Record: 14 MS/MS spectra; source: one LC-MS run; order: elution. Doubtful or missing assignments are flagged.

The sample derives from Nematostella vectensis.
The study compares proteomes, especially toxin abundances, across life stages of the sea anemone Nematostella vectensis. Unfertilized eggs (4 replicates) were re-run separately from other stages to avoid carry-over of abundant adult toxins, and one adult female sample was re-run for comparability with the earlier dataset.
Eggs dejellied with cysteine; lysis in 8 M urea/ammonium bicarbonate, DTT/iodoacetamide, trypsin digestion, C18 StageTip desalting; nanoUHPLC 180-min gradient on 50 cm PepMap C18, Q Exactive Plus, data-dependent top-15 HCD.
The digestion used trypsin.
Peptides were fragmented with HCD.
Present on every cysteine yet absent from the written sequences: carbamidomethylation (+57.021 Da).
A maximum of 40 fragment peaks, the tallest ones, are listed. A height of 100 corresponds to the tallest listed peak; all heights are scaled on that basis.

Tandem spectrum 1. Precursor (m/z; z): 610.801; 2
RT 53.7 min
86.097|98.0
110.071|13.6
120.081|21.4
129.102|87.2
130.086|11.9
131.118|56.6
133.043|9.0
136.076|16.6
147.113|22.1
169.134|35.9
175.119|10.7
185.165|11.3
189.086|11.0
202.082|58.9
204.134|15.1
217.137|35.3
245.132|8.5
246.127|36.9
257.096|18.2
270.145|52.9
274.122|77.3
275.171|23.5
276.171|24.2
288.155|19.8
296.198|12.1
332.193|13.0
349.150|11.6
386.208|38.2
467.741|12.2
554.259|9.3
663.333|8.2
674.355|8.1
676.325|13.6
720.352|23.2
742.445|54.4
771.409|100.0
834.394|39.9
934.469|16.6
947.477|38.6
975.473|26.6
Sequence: LCLNGSSDVAGK
Estimated confidence: fair, 75%
Ions assigned: 86.10 = imm(L/I) | 129.10 = y1-H2O | 130.09 = y1-NH3 | 133.04 = imm(C(cam)) | 147.11 = y1 | 204.13 = y2 | 246.13 = a2 | 274.12 = b2 | 275.17 = y3 | 554.26 = y11 2+ | 663.33 = y7 | 720.35 = y8 | 834.39 = y9 | 947.48 = y10

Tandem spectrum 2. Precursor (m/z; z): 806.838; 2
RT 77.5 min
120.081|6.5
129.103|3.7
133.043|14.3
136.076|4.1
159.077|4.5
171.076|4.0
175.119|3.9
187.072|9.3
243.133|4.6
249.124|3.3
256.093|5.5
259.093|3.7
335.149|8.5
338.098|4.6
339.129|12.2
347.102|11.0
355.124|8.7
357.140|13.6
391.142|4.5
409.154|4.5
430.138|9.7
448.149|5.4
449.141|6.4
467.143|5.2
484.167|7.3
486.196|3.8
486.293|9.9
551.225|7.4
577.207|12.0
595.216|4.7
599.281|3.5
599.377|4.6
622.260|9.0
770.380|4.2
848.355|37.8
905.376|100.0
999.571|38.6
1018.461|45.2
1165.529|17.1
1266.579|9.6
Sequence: DACTFLGPEAS[+27.9949]ECK
Estimated confidence: good, 85%
Calculated monoisotopic mass: 1611.6545 Da
Taxon: Nematostella vectensis
Ions assigned: 120.08 = imm(F) | 129.10 = y1-H2O | 133.04 = imm(C(cam)) | 159.08 = a2 | 187.07 = b2 | 249.12 = int(TF) | 347.10 = b3 | 409.15 = int(CTF) | 430.14 = b4-H2O | 448.15 = b4 | 551.23 = y4 | 577.21 = b5-H2O | 595.22 = b5 | 622.26 = y5 | 848.36 = y7 | 905.38 = y8 | 1018.46 = y9 | 1165.53 = y10 | 1266.58 = y11

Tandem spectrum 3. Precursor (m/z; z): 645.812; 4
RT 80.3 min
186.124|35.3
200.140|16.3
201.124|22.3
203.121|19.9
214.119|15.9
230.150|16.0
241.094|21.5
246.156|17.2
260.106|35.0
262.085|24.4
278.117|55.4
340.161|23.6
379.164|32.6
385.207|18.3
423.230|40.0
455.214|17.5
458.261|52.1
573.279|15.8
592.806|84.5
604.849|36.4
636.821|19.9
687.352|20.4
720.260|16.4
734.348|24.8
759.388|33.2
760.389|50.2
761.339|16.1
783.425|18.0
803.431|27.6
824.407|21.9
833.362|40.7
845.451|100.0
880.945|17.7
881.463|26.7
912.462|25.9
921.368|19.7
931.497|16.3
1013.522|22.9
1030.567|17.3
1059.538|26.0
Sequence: VSSCGNDVLESLEAGEEKDDLKGK picked at isotope +1
Estimated confidence: tentative, 60%
Ions assigned: 186.12 = y2-H2O | 720.26 = b7 | 824.41 = y15 2+ | 880.95 = y16 2+

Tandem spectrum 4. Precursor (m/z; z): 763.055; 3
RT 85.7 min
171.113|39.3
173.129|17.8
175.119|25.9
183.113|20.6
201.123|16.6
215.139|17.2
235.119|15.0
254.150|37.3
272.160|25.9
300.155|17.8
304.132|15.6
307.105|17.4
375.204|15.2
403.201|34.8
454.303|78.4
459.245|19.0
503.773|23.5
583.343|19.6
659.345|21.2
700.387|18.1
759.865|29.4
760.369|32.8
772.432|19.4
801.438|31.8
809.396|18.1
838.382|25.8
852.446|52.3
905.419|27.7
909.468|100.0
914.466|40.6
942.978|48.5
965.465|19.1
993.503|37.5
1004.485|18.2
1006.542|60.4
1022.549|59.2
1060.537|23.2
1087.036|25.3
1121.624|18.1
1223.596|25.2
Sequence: LGETGPLVASHYCVTAAVFHR picked at isotope +2
Estimated confidence: firm, 99%
Calculated monoisotopic mass: 2284.1423 Da
Taxon: Nematostella vectensis
Ions assigned: 171.11 = b2 | 175.12 = y1 | 272.16 = a3 | 300.16 = b3 | 459.25 = y3 | 700.39 = y6 | 759.87 = y13 2+ | 760.37 = y13 2+ isotope | 801.44 = y7 | 809.40 = y14 2+ | 914.47 = y16 2+ | 942.98 = y17 2+ | 993.50 = y18 2+ | 1060.54 = y9 | 1223.60 = y10

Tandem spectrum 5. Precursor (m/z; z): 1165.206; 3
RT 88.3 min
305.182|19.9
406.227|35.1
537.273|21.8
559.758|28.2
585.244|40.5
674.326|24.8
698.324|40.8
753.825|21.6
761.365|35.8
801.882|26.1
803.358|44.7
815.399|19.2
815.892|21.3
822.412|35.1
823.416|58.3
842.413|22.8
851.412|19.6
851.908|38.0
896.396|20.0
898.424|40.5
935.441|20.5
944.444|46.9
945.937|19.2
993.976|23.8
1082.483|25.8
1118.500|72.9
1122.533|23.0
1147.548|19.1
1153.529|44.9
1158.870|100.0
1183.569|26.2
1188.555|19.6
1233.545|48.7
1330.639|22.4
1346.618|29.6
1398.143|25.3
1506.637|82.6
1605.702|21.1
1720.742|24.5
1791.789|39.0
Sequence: EFGGGHIKDELFGTNVADVCLDGYHSHMTSAK picked at isotope +1
Estimated confidence: good, 90%
Calculated monoisotopic mass: 3491.5874 Da
Taxon: Nematostella vectensis
Ions assigned: 305.18 = y3 | 406.23 = y4 | 537.27 = y5 | 559.76 = y10 2+ | 585.24 = b6 | 674.33 = y6 | 698.32 = b7 | 753.83 = y13 2+ | 761.37 = y7 | 801.88 = b15 2+ | 803.36 = y14 2+ | 842.41 = b16-H2O 2+ | 851.41 = b16 2+ | 851.91 = b16 2+ isotope | 896.40 = y16 2+ | 898.42 = y8 | 935.44 = b18-H2O 2+ | 944.44 = b18 2+ | 945.94 = y17 2+ | 993.98 = b19 2+ | 1118.50 = y10 | 1158.87 = precursor-H2O 3+ | 1183.57 = b11 | 1233.55 = y11 | 1330.64 = b12 | 1346.62 = y12 | 1398.14 = y25 2+ | 1506.64 = y13 | 1605.70 = y14 | 1720.74 = y15 | 1791.79 = y16

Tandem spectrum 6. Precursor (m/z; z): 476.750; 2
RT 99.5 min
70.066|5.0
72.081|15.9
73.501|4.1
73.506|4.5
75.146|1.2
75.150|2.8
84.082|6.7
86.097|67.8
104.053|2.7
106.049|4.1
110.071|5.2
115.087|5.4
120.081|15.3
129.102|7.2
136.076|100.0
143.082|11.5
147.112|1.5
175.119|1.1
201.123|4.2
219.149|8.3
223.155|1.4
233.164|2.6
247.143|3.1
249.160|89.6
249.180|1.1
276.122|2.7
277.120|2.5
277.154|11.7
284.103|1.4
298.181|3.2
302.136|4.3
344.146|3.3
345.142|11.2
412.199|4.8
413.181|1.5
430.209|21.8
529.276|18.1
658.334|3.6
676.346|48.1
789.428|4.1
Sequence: YIFVN[-17.0265]WK
Estimated confidence: fair, 75%
Ions assigned: 72.08 = imm(V) | 84.08 = imm(K-NH3) | 86.10 = imm(L/I) | 120.08 = imm(F) | 129.10 = y1-H2O | 136.08 = imm(Y) | 147.11 = y1 | 219.15 = int(FV-CO) | 247.14 = int(FV) | 249.16 = a2 | 277.15 = b2 | 284.10 = int(N[-17.0265]W) | 412.20 = y3-H2O | 413.18 = y3-NH3 | 430.21 = y3 | 529.28 = y4 | 676.35 = y5 | 789.43 = y6

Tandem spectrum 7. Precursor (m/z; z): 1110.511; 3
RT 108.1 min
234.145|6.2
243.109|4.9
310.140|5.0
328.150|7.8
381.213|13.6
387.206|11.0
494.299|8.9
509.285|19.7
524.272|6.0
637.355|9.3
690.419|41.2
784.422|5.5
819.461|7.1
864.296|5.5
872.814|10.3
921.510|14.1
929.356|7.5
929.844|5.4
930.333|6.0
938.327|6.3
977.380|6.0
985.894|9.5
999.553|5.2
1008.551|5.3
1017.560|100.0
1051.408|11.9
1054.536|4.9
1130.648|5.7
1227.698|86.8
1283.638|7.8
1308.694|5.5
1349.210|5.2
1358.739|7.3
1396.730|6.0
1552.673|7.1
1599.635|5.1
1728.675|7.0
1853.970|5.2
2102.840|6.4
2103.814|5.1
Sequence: IICTGMNYADHCYEQNMPIPTEPVIFSK picked at isotope +1
Estimated confidence: good, 90%
Calculated monoisotopic mass: 3327.5073 Da
Taxon: Nematostella vectensis
Ions assigned: 234.15 = y2 | 243.11 = int(QN) | 310.14 = int(PTE-H2O) | 328.15 = int(PTE) | 381.21 = y3 | 387.21 = b3 | 494.30 = y4 | 509.29 = y9 2+ | 524.27 = int(PTEPV) | 637.36 = int(PTEPVI) | 690.42 = y6 | 819.46 = y7 | 977.38 = b16-NH3 2+ | 985.89 = b16 2+ | 999.55 = y9-H2O | 1017.56 = y9 | 1051.41 = b17 2+ | 1130.65 = y10 | 1227.70 = y11 | 1358.74 = y12 | 1599.64 = b13 | 1728.68 = b14

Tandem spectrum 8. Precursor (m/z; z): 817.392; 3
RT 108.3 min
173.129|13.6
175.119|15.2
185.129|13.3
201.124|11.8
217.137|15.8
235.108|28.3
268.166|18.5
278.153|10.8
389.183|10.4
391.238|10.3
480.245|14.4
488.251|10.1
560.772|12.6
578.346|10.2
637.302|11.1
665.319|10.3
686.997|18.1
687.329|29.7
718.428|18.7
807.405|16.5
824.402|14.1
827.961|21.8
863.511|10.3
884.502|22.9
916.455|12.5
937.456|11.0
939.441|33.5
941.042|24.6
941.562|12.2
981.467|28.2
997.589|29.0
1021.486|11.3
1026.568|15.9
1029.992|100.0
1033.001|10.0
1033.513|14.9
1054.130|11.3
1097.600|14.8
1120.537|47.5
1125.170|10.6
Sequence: DFKPPGLN[+0.9840]ESKDPSEGIMDLMK picked at isotope +1
Estimated confidence: good, 90%
Calculated monoisotopic mass: 2448.1553 Da
Taxon: Nematostella vectensis
Ions assigned: 235.11 = a2 | 268.17 = int(PGL) | 278.15 = y2 | 391.24 = y3 | 480.25 = int(PPGLN[+0.9840]) | 488.25 = b4 | 560.77 = y10 2+ | 637.30 = y5 | 665.32 = b12 2+ | 687.00 = y19 3+ | 687.33 = y19 3+ isotope | 807.41 = y7 | 981.47 = y18 2+ | 1021.49 = y19-NH3 2+ | 1029.99 = y19 2+ | 1120.54 = y10

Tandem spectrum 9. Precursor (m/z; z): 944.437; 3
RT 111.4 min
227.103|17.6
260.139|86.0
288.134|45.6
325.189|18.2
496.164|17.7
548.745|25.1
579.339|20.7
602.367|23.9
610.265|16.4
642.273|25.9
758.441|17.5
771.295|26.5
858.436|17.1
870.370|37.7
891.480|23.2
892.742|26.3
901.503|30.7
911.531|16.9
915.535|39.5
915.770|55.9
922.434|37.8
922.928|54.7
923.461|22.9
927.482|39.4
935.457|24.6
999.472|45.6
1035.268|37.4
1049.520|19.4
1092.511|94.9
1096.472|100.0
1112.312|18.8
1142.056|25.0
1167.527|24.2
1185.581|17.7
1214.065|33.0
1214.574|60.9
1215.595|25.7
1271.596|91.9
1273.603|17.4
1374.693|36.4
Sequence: TWDGSVWIFREPSTAPEVEYSCGR picked at isotope +2
Estimated confidence: good, 90%
Calculated monoisotopic mass: 2828.2864 Da
Ions assigned: 227.10 = int(EP) | 260.14 = a2 | 288.13 = b2 | 548.75 = y9 2+ | 642.27 = y5 | 771.30 = y6 | 870.37 = y7 | 999.47 = y17 2+ | 1092.51 = b9 | 1096.47 = y9 | 1142.06 = y19 2+ | 1167.53 = y10 | 1185.58 = y20 2+ | 1214.07 = y21 2+ | 1214.57 = y21 2+ isotope | 1271.60 = y22 2+

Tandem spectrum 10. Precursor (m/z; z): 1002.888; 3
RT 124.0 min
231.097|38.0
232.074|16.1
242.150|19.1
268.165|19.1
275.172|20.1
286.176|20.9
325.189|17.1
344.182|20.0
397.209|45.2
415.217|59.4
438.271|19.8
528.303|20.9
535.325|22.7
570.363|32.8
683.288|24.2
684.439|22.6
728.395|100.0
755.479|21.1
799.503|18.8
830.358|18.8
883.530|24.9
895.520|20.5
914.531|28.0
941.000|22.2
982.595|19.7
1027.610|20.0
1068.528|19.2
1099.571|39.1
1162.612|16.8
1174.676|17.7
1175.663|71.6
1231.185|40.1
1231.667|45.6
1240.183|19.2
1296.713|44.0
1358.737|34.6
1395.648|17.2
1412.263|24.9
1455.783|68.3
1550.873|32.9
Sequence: AITEIQPLNLLKDTPPVEQQELFIQK picked at isotope +1
Estimated confidence: fair, 70%
Other possibilities: AITEIQ[+0.9840]PLNLLKDTPPVEQQELFIQK, speculative, 20%
Taxon: Nematostella vectensis
Ions assigned, assuming the first: 231.10 = int(TE) | 242.15 = int(IQ) | 268.17 = y4 2+ | 275.17 = y2 | 286.18 = b3 | 325.19 = int(PLN) | 344.18 = int(ITE) | 397.21 = b4-H2O | 415.22 = b4 | 438.27 = int(PLNL) | 528.30 = b5 | 535.33 = y4 | 728.40 = y12 2+ | 1162.61 = y9 | 1175.66 = y20 2+ | 1231.19 = y21-NH3 2+ | 1358.74 = y11 | 1455.78 = y12 | 1550.87 = b14

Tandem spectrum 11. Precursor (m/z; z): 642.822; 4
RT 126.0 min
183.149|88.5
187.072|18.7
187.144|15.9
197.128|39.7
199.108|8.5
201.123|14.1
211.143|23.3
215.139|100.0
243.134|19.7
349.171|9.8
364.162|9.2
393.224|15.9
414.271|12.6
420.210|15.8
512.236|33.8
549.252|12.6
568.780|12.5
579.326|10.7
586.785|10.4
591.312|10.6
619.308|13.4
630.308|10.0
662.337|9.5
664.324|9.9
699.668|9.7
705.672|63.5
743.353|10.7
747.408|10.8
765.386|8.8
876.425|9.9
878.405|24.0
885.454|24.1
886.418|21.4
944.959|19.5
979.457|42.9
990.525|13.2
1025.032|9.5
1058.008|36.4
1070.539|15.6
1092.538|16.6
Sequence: EIPIPEHFDIFHLTSEIEASDK picked at isotope +1
Estimated confidence: firm, 99%
Calculated monoisotopic mass: 2566.2591 Da
Taxon: Nematostella vectensis
Ions assigned: 183.15 = int(IP-CO) | 211.14 = int(IP) | 215.14 = a2 | 243.13 = b2 | 349.17 = y3 | 364.16 = int(PEH) | 420.21 = y4 | 549.25 = y5 | 630.31 = y16 3+ | 662.34 = y6 | 705.67 = y18 3+ | 876.43 = y15 2+ | 878.41 = y8 | 944.96 = y16 2+ | 979.46 = y9 | 1058.01 = y18 2+ | 1092.54 = y10

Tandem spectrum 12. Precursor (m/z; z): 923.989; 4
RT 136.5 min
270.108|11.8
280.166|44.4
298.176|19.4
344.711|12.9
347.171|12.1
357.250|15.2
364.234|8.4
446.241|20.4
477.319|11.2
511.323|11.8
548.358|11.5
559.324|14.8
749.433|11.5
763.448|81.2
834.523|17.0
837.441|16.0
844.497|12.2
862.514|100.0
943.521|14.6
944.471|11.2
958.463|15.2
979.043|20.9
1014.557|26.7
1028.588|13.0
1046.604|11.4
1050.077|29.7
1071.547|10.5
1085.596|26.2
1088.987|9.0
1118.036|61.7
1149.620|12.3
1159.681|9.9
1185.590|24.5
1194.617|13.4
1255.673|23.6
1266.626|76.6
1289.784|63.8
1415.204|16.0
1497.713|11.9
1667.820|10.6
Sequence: HILIATGGVPSLPSIPGFEHGITSDGFFELEDLPK picked at isotope +2
Estimated confidence: good, 90%
Calculated monoisotopic mass: 3689.8981 Da
Taxon: Nematostella vectensis
Ions assigned: 280.17 = int(PSL-H2O) | 298.18 = int(PSL) | 344.71 = b7-H2O 2+ | 357.25 = y3 | 364.23 = b3 | 477.32 = b4 | 548.36 = b5 | 763.45 = b8 | 834.52 = a9 | 844.50 = b9-H2O | 862.51 = b9 | 958.46 = y17-H2O 2+ | 1028.59 = b11-H2O | 1046.60 = b11 | 1118.04 = y20 2+ | 1159.68 = b12 | 1194.62 = y10 | 1266.63 = y23 2+ | 1415.20 = y26 2+ | 1497.71 = y13 | 1667.82 = y15

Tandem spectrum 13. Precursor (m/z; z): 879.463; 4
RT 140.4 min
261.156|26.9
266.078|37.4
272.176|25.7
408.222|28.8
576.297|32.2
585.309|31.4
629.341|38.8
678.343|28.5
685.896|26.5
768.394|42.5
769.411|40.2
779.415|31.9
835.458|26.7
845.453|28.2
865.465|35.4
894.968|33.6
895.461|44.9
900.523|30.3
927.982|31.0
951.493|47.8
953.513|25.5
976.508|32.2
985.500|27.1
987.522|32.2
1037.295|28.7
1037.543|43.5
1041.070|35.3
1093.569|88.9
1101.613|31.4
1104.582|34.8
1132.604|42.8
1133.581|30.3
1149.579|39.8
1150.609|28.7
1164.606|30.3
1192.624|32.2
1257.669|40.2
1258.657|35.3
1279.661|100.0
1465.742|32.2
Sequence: ADGGKEPLPEGIFWLLMTGEIPTKQQVDNLSK picked at isotope +3
Estimated confidence: good, 90%
Calculated monoisotopic mass: 3510.8069 Da
Taxon: Nematostella vectensis
Ions assigned: 576.30 = y5 | 629.34 = y11 2+ | 685.90 = y12 2+ | 768.39 = b8 | 894.97 = y16 2+ | 927.98 = b17 2+ | 951.49 = y17 2+ | 1093.57 = b30 3+ | 1164.61 = b12 | 1257.67 = y11

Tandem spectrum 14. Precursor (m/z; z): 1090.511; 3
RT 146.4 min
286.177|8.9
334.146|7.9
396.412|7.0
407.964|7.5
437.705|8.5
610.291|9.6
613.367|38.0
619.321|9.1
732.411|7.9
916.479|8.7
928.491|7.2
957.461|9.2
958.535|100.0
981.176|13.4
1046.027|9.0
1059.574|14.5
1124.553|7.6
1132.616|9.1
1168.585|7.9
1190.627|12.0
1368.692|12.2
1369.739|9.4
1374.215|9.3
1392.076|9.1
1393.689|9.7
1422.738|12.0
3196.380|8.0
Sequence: TIAFWLMDKEMYTNMSDMTPFTPIIDR picked at isotope +2
Estimated confidence: tentative, 60%
Other possibilities: TIAFWLMDKEMYTN[+0.9840]MSDMTPFTPIIDR picked at isotope +1, speculative, 30%
Deamidation and a 13C precursor both add about 1 Da.
Taxon: Nematostella vectensis
Ions assigned, assuming the first: 286.18 = b3 | 613.37 = y5 | 619.32 = b5 | 732.41 = b6 | 958.54 = y8 | 1059.57 = y9 | 1190.63 = y10